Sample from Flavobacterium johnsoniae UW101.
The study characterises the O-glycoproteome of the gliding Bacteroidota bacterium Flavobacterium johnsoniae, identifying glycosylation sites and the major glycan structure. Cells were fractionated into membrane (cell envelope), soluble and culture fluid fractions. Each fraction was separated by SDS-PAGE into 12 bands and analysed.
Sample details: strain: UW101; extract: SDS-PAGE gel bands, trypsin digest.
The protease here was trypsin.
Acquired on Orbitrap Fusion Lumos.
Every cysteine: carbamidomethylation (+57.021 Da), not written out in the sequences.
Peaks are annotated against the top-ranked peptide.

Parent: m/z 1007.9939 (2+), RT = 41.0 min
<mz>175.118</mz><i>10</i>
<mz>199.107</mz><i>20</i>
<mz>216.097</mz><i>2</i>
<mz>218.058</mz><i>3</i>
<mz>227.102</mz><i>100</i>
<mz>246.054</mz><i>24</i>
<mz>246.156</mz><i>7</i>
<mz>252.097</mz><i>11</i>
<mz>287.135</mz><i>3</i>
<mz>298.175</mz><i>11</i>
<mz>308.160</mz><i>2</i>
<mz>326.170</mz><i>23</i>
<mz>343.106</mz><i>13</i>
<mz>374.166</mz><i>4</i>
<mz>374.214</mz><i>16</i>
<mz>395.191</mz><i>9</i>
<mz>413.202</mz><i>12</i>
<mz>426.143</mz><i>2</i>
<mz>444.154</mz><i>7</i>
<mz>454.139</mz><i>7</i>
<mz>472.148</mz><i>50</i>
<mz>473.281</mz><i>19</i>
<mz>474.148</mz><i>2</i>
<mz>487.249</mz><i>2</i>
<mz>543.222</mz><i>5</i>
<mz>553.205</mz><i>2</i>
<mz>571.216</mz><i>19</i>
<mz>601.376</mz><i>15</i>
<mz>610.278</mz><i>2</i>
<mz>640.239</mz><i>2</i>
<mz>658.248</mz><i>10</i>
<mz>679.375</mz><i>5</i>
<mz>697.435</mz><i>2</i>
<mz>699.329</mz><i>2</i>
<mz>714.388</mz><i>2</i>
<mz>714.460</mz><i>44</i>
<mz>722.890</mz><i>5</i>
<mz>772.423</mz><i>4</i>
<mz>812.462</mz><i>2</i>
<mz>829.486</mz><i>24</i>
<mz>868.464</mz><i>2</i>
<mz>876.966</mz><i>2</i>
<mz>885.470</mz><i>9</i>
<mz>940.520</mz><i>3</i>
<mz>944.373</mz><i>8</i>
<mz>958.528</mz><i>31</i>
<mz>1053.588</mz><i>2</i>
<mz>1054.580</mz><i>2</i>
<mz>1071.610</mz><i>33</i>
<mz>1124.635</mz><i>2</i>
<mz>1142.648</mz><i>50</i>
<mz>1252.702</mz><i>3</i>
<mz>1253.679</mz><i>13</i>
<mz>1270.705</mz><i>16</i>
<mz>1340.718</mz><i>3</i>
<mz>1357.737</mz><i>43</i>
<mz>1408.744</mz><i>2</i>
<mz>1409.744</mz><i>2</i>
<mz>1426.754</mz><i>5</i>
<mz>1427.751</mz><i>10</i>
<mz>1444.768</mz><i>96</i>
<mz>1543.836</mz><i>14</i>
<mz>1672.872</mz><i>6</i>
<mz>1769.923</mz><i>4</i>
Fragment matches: 175.118: y1 | 246.156: y2 | 374.214: y3 | 473.281: y4 | 601.376: y5 | 714.460: y6 | 829.486: y7 | 958.528: y8 | 1071.610: y9 | 1142.648: y10 | 1270.705: y11 | 1357.737: y12 | 679.375: y12++ | 1444.768: y13 | 722.890: y13++ | 1543.836: y14 | 772.423: y14++ | 1672.872: y15 | 1769.923: y16 | 885.470: y16++ | 246.054: b2 | 343.106: b3 | 472.148: b4 | 571.216: b5 | 658.248: b6 | 944.373: b9 | 697.435: y6-NH3 | 812.462: y7-NH3 | 940.520: y8-H2O | 1054.580: y9-NH3 | 1124.635: y10-H2O | 1252.702: y11-H2O | 1253.679: y11-NH3 | 1340.718: y12-NH3 | 1426.754: y13-H2O | 1427.751: y13-NH3 | 454.139: b4-H2O | 553.205: b5-H2O | 640.239: b6-H2O | 218.058: a2 | 444.154: a4 | 543.222: a5 | 199.107: internal PE-CO | 216.097: internal SQ | 227.102: internal PE | 287.135: internal SQA | 308.160: internal PEV-H2O | 326.170: internal PEV | 374.166: internal SSQA | 413.202: internal PEVS
Candidate peptides: {"[Formyl]-GCPEVSSQALEDLKVQAR": "90%"}
PTMs: formylation on the N-terminus
Formula: C83H139N25O31S
Backbone bonds with an ion: 16 of 17
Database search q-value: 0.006
Taxon: Flavobacterium johnsoniae
Neutral mass: 2013.973 Da